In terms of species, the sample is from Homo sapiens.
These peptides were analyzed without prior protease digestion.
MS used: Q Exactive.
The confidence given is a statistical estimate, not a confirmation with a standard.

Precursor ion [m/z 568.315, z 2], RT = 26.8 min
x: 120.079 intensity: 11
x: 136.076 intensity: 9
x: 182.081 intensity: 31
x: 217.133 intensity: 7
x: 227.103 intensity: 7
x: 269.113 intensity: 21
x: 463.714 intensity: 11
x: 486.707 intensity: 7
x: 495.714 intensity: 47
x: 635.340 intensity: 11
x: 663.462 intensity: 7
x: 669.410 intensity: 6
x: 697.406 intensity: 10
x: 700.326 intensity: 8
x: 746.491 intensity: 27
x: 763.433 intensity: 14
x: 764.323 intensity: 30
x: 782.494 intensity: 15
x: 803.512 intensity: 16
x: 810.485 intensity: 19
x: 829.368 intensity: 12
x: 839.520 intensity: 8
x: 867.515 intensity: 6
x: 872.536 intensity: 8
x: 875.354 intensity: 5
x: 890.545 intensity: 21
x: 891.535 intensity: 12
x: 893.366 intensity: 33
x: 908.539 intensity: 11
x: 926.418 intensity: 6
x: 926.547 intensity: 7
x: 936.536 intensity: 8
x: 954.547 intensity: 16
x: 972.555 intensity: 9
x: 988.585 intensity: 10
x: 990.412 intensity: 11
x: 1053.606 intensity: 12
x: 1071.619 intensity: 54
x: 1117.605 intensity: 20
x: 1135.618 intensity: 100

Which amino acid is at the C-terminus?
Tyrosine (Y).

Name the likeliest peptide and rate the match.
M[Oxidation]PKKPVLGSY, probability 99%

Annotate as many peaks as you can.
1135.618 [precursor], 182.081 [y1], 746.491 [b7-CH4SO], 269.113 [y2], 890.545 [b9-CH4SO], 810.485 [b7], 803.512 [b8-CH4SO], 954.547 [b9], 782.494 [a7], 763.433 [y7], 891.535 [y8], 635.340 [y6], 988.585 [y9], 697.406 [b6], 136.076 [immonium Y], 936.536 [b9-H2O], 839.520 [a8], 926.547 [a9], 669.410 [a6], 867.515 [b8]

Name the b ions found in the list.
b6, b7, b8 and b9.

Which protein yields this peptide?
Cytoskeleton-associated protein 2 (CKAP2, Q8WWK9), residues 170 to 179.

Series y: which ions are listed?
y1, y2, y6, y7, y8 and y9.

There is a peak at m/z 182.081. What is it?
Ion: y1. m/z: 182.081. Corresponds to the last residue (Y), charge 1+.